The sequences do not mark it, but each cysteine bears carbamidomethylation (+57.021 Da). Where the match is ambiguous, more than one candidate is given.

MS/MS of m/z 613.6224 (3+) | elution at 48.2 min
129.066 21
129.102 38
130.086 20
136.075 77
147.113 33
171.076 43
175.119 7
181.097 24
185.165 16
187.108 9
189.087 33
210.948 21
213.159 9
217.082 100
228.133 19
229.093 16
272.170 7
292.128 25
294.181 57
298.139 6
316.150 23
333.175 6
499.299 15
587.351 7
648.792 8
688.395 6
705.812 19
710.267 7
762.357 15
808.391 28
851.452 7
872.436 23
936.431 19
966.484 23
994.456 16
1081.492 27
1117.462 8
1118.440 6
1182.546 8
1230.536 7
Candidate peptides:
1. TDVLNNTSADNREDFK: 0.99
Precursor mass error: +0.6 ppm
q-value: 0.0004
Precursor neutral mass: 1837.845 Da
Residues whose order the peaks leave open: T1-D2, A9-D10, N11-D14
Fragment ions: 147.113 y1, 294.181 y2, 808.391 y6, 994.456 y8, 1081.492 y9, 1182.546 y10, 648.792 y11²⁺, 705.812 y12²⁺, 762.357 y13²⁺, 217.082 b2, 316.150 b3, 129.102 y1-H2O, 130.086 y1-NH3, 298.139 b3-H2O, 189.087 a2, 185.165 VL-CO internal, 213.159 VL internal, 228.133 LN internal, 229.093 NN internal

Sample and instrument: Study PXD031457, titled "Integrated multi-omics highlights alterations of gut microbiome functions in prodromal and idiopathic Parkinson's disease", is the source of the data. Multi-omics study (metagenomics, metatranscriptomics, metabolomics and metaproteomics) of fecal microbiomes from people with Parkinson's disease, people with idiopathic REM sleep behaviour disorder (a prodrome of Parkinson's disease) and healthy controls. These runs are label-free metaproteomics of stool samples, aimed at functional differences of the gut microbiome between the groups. Experimental condition: organism: human gut metagenome; material: feces. Proteins were proteolysed with trypsin. Acquisition instrument: Q Exactive HF.